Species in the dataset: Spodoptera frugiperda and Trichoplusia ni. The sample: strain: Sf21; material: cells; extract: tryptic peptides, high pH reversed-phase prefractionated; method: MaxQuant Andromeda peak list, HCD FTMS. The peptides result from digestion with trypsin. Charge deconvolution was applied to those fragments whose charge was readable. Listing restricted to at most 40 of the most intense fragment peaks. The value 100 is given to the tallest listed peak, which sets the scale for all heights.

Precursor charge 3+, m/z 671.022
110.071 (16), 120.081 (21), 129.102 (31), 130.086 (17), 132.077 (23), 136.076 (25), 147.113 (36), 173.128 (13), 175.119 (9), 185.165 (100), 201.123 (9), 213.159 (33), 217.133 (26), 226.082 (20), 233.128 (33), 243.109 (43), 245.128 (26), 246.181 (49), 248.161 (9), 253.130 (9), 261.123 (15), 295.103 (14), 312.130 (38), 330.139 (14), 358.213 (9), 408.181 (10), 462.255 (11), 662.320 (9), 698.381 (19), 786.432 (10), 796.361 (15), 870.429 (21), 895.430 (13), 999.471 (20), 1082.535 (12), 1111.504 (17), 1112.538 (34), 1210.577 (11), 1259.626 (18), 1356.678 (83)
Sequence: LVNQSLPFLEGDHVTDVK (99%)
Modifications: none
Elemental formula: C90H143N23O29
Theoretical neutral mass: 2010.0422 Da
Labelled peaks: 147.11 is y1 | 246.18 is y2 | 462.26 is y4 | 698.38 is y6 | 870.43 is y8 | 999.47 is y9 | 1259.63 is y11 | 1356.68 is y12 | 213.16 is b2 | 129.10 is y1-H2O | 130.09 is y1-NH3 | 185.17 is a2 | 173.13 is SL-CO internal | 201.12 is SL internal | 217.13 is PF-CO internal | 243.11 is NQ internal | 245.13 is PF internal | 312.13 is NQS-H2O internal | 330.14 is NQS internal | 358.21 is LPF internal | 110.07 is H immonium | 120.08 is F immonium